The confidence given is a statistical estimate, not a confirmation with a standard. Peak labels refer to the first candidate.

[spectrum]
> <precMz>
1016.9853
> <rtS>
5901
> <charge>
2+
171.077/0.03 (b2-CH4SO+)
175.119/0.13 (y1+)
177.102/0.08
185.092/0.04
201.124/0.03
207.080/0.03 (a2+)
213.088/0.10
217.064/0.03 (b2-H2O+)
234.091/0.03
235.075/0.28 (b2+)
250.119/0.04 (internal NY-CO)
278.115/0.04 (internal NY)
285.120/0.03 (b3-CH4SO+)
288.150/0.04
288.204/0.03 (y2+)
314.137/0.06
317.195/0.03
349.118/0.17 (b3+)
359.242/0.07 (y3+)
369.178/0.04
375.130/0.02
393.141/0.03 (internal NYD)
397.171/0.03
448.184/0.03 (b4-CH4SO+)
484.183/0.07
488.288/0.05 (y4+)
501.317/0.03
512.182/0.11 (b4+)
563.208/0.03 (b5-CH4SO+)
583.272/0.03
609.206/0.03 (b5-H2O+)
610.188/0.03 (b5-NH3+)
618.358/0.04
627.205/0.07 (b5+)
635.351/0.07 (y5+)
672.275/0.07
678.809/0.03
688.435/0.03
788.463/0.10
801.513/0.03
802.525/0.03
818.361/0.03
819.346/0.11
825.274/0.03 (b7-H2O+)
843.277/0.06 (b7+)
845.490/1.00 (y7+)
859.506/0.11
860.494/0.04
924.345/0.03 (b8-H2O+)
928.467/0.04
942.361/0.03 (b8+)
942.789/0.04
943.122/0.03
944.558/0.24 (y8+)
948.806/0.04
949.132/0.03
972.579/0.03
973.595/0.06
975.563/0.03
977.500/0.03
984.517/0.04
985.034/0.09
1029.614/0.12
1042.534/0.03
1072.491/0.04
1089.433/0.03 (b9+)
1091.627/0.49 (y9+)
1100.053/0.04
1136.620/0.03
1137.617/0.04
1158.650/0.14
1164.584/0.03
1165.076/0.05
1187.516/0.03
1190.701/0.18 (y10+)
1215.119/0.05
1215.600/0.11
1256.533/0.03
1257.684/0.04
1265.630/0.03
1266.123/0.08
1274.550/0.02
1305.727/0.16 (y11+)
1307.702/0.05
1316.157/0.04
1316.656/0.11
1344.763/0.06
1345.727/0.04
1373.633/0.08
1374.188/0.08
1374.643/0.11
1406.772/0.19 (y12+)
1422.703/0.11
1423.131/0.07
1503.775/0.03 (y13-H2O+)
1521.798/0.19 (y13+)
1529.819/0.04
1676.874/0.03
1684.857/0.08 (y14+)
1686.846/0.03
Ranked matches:
1. M[Oxidation]SNYDTDVFVPIFEAIR 0.99
Elemental formula: C92H137N21O29S | Precursor error: -2.5 ppm | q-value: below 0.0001 | From protein: Alanine--tRNA ligase (ALARS, D7FPP9) | Species: Ectocarpus siliculosus | Neutral mass: 2031.956 Da | Order taken from the database: M1-S2, P11-I12

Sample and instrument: The sample comes from Ectocarpus siliculosus. The sample: strain: Ec32; material: histones from isolated nuclei; extract: acid-extracted histones, SDS-PAGE gel band, protease digest. Proteins were digested with trypsin. Note that the data were acquired on Q Exactive HF-X with HCD fragmentation.